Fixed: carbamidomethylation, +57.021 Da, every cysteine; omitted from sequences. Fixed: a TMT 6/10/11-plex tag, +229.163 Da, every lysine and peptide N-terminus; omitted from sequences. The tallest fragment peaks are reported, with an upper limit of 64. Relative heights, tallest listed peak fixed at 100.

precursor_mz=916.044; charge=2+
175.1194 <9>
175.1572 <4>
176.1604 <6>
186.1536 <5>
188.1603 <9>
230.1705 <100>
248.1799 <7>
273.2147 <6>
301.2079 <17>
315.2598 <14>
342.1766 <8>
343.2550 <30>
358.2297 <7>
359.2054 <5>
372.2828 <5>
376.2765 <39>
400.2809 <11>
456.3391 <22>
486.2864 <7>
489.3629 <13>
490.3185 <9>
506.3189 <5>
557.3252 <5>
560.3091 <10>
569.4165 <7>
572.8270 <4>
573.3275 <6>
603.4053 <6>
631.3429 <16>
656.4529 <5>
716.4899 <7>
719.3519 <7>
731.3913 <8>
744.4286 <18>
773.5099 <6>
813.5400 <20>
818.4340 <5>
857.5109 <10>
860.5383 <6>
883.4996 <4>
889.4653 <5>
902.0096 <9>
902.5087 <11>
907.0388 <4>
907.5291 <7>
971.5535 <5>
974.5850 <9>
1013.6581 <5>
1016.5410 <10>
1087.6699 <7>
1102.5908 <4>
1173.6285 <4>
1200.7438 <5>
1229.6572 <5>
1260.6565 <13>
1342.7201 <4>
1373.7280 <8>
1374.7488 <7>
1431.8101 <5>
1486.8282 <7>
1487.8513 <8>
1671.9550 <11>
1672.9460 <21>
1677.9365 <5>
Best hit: AVCALLNSGGGIIK
Match confidence: probable, 90%
Other candidates: none close
Calculated monoisotopic mass: 1830.0803 Da
Explained intensity: 47%
Cleavages seen: 12 of 13
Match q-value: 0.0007
Neutral mass: 1830.073 Da
Residues the ladder does not order: none
Interpreted peaks: {"230.17": "intact tag", "273.21": "a1", "301.21": "b1", "372.28": "a2", "376.28": "y1", "400.28": "b2", "489.36": "y2", "560.31": "b3", "631.34": "b4", "716.49": "y5", "744.43": "b5", "773.51": "y6", "857.51": "b6", "860.54": "y7", "907.04": "prec-H2O^2", "907.53": "prec-NH3^2", "971.55": "b7", "974.59": "y8", "1087.67": "y9", "1200.74": "y10", "1229.66": "b11", "1342.72": "b12", "1431.81": "y12"}

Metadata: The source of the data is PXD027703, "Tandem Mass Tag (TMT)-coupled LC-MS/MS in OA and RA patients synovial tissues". The biological material was derived from Homo sapiens. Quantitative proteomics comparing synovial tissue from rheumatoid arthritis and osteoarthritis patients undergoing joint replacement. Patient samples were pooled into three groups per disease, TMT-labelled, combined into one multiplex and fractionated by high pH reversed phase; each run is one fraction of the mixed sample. Sample details: run type: fraction series; material: synovial tissue; mixed groups: rheumatoid arthritis pools and osteoarthritis pools; extract: high pH reversed-phase peptide fraction. The peptides result from digestion with trypsin. The fragmentation method was HCD, and the measurements were made on Q Exactive.